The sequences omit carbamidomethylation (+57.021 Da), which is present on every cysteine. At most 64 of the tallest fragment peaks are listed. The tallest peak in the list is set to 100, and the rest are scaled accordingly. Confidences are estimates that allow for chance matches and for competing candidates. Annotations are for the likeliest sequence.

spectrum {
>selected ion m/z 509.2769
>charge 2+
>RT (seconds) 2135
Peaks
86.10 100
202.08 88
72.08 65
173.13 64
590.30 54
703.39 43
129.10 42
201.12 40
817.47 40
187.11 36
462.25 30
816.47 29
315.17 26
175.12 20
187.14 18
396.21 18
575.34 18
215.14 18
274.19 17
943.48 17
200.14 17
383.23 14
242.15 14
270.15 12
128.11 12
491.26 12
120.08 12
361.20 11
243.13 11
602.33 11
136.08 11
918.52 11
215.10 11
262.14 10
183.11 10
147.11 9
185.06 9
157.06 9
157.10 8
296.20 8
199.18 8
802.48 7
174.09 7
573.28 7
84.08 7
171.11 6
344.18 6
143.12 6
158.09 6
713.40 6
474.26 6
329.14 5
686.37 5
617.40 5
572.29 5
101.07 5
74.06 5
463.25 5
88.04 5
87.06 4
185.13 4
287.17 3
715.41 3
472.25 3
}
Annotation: 175.12: y1 +R, 361.20: y2 +W, 462.25: y3 +T, 590.30: y4 +Q, 703.39: y5 +L, 816.47: y6 +L, 202.08: b2 +SN, 315.17: b3 +L, 158.09: y1-17, 573.28: y4-17, 185.06: b2-17, 174.09: a2, 287.17: a3, 74.06: imm T, 86.10: imm L/I, 87.06: imm N, 101.07: imm Q
Best hit: SNLLQTWR
Estimated confidence: 0.99
Alternatives: none
PTMs: none
Calculated mass: 1016.5403 Da
Precursor error: -1.1 ppm
Share of listed intensity explained: 39%
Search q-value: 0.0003
Protein: Glycine--tRNA ligase (PSYICH_LOCUS5758, A0A9P0CVW5)
Protein positions: 164-171
Protein's organism: Psylliodes chrysocephalus
Neutral mass: 1016.539 Da
Order not fixed by the main ion series: S1-N2

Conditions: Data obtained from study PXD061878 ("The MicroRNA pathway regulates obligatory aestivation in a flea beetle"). The sample under study is from Psylliodes chrysocephalus. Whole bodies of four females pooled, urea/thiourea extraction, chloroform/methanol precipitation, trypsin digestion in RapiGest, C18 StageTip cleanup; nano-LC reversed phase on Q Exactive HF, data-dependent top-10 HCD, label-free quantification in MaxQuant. The sample: material: whole body, adult females (pool of 4). Digestion protease: trypsin. Acquired with HCD fragmentation.